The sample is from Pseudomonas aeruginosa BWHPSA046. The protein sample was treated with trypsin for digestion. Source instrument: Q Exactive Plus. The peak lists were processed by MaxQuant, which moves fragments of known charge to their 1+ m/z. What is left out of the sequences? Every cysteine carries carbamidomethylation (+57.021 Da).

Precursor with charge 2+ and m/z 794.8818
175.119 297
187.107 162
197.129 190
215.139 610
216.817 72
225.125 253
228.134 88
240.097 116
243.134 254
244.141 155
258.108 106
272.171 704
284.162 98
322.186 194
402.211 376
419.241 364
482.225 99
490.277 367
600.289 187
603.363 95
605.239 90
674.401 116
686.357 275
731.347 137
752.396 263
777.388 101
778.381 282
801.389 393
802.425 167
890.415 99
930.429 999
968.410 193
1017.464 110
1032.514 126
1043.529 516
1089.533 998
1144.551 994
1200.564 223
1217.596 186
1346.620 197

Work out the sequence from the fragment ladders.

Precursor at m/z 794.8818 and 2+, hence neutral mass 1587.749 Da.

Reading the y ions from the C-terminus, with water plus a proton (19.018) as the start:
y1 175.119: +156.101 = R
y2 272.171: +97.052 = P
y3 419.241: +147.070 = F
y4 490.277: +71.036 = A
y5 603.363: +113.086 = L/I
y6 674.401: +71.038 = A
y? 1032.514: +358.113 = a gap of unknown composition
y? 1089.533: +57.019 = G
y? 1217.596: +128.063 = Q
y? 1346.620: +129.024 = E
Step from the last y ion to MH+: 242.14 = possibly E + L/I, or K + N (order not shown)

These steps get as far as (242.14 Da)EQG(358.113 Da)ALAFPR, leaving the gaps open. I and L are not distinguished.

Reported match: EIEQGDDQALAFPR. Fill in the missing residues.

- EI: calculated 242.127, observed 242.14
- DDQ: calculated 358.112, observed 358.113
The whole peptide comes to 1587.753 Da, against 1587.749 measured.

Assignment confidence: 0.99
Peaks accounted for: 175.119 [y1]; 215.139 [a2]; 225.125 [b2-H2O]; 240.097 [internal-EQ-H2O]; 243.134 [b2]; 258.108 [internal-EQ]; 272.171 [y2]; 402.211 [y3-NH3]; 419.241 [y3]; 482.225 [b4-H2O]; 490.277 [y4]; 600.289 [y11-H2O(2+)]; 603.363 [y5]; 674.401 [y6]; 968.410 [b9-H2O]; 1032.514 [y9]; 1089.533 [y10]; 1200.564 [y11-NH3]; 1217.596 [y11]; 1346.620 [y12]